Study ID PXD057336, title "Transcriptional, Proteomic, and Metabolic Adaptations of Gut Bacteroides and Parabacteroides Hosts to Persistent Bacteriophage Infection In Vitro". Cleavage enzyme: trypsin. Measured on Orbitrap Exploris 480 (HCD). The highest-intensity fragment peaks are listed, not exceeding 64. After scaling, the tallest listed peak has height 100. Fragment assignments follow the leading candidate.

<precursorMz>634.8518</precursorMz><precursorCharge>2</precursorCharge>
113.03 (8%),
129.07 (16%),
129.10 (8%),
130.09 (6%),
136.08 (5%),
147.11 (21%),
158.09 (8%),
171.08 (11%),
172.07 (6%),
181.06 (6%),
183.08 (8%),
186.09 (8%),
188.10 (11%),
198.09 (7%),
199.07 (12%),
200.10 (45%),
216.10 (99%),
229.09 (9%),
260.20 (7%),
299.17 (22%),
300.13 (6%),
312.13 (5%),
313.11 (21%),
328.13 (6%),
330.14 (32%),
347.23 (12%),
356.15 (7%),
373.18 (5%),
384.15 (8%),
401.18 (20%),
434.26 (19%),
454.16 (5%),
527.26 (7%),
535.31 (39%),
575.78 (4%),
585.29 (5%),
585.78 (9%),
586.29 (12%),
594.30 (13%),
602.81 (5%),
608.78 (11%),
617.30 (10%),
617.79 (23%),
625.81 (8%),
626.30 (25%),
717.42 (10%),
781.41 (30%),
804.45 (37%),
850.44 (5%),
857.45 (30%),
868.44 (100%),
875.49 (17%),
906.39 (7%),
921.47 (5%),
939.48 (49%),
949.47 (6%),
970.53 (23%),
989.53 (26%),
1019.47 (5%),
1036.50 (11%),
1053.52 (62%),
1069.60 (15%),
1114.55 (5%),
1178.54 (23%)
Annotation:
y1	147.11
y5	586.29
y8	857.45
y9	970.53
y10	1069.60
y10^2+	535.31
b2	200.10
b3	299.17
y1-18	129.10
y1-17	130.09
b2-17	183.08
Proposed peptide: AQVLGTITHNSK, probable
Modifications: none
Calculated monoisotopic mass: 1267.6884 Da
Protein: UDP-N-acetylmuramate--L-alanine ligase (murC, A0A6N2X378)
Residues: 102-113
Order not shown by the fragments: A1-Q2, G5-I7, T8-S11
Probably co-isolated: TNNASM(ox)VTSSLK [z=2] - b2 216.10, y2 260.20, b3 330.14, y3 347.23, b4 401.18, y4 434.26, y7 781.41, y8 868.44, y9 939.48, y10 1053.52